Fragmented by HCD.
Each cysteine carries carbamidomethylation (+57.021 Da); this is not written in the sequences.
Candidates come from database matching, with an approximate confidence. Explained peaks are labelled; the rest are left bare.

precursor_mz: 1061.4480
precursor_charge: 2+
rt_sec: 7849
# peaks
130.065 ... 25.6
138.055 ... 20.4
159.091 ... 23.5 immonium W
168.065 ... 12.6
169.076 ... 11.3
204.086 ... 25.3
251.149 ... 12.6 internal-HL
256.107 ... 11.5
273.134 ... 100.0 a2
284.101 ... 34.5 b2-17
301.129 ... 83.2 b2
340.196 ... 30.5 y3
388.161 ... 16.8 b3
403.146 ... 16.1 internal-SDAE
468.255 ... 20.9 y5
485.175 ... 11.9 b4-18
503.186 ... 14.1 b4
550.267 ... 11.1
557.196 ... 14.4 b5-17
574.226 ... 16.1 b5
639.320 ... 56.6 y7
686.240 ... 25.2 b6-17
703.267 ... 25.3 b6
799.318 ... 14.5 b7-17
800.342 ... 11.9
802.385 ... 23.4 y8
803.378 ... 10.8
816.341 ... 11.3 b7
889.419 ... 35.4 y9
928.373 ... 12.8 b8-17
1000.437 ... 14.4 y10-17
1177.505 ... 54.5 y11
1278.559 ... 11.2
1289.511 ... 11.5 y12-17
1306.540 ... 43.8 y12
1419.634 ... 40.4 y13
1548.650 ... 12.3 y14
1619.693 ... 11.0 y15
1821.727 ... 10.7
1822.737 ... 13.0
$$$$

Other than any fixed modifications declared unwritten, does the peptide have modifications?
No, none to report.

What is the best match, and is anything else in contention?
- NWSDAELECQSYGNGAHLA [0.99]

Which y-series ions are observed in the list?
y3, y5, y7, y8, y9, y11, y12, y13, y14 and y15.